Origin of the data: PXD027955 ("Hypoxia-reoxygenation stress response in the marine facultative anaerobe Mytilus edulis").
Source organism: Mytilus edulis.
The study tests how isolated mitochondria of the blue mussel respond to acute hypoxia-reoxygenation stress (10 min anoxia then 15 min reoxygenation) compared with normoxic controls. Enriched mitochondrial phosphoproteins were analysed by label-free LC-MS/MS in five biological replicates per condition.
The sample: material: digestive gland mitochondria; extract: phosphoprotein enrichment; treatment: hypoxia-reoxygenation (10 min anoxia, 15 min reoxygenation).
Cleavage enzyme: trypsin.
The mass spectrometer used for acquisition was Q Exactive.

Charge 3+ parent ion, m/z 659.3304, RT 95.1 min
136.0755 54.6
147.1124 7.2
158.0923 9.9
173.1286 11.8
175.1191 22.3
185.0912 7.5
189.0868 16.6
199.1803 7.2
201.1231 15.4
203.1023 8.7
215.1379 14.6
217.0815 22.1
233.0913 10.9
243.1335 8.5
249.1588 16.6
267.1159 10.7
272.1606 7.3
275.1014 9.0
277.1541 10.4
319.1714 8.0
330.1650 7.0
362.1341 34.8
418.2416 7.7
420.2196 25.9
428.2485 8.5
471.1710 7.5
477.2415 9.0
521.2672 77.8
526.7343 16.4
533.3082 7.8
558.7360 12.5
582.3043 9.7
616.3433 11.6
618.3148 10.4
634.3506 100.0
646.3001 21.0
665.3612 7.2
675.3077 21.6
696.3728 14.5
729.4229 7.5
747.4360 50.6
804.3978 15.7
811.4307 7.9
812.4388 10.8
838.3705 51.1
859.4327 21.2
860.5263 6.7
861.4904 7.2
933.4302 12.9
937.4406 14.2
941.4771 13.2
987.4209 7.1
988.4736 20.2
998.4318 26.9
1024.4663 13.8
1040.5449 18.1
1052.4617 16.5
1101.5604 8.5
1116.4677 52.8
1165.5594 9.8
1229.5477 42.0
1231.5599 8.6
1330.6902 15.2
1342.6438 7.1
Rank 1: M(ox)FTIHPDEEIILTTSGR [99%]
PTMs: oxidation on M1; Precursor mass error: -1.4 ppm; Precursor neutral mass: 1974.969 Da; Order not shown by the fragments: M1-H5, P6-E8, S15-G16
Fragment annotation: y1-NH3 (158.0923) | y1 (175.1191) | int. TT-H2O (185.0912) | int. TS (189.0868) | int. TT (203.1023) | int. TI (215.1379) | int. EI (243.1335) | a2 (267.1159) | y3 (319.1714) | y4 (420.2196) | int. PDEE (471.1710) | y5 (521.2672) | b9++ (558.7360) | b5-CH4SO (582.3043) | y6-H2O (616.3433) | y6 (634.3506) | b5 (646.3001) | y7-H2O (729.4229) | y7 (747.4360) | y8 (860.5263) | b8 (987.4209) | b9-CH4SO (1052.4617) | b9 (1116.4677) | b10 (1229.5477) | y12 (1330.6902) | b11 (1342.6438)